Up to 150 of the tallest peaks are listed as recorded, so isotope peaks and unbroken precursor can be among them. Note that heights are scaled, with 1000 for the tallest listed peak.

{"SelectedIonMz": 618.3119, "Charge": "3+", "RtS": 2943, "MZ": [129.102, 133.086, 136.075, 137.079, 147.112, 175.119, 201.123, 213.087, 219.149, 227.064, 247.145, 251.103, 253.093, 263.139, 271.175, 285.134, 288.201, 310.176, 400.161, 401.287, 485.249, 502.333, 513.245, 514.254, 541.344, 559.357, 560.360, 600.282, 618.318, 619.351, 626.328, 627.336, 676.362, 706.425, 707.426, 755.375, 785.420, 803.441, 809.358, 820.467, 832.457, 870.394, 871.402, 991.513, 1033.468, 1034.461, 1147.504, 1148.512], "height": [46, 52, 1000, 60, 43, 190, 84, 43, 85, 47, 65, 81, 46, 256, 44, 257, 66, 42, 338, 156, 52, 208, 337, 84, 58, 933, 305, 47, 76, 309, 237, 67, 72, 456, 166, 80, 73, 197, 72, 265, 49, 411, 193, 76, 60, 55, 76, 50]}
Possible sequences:
1. FHDIIEDYNFGTLIR [99%]
Modifications: none | Precursor error: -0.9 ppm | Cleavages seen: 13 of 14 | Organism: Nezara viridula | Stretches of unproven order: F1-H2
Ion assignments: 136.075 imm(Y), 137.079 imm(Y) isotope, 175.119 y1, 253.093 internal HD, 271.175 y2-NH3, 285.134 b2, 288.201 y2, 400.161 b3, 401.287 y3, 485.249 a4, 502.333 y4, 513.245 b4, 514.254 b4 isotope, 541.344 y5-H2O, 559.357 y5, 560.360 y5 isotope, 626.328 b5, 627.336 b5 isotope, 706.425 y6, 707.426 y6 isotope, 755.375 b6, 803.441 y7-NH3, 820.467 y7, 870.394 b7, 871.402 b7 isotope, 1033.468 b8, 1147.504 b9, 1148.512 b9 isotope

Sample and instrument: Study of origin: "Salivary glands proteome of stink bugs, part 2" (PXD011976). The sample analysed here came from Nezara viridula. Sample details: material: salivary glands; sex and stage: mature female; extract: soluble protein extract, trypsin digest. Digested with trypsin. Mass spectrometer: Q Exactive Plus.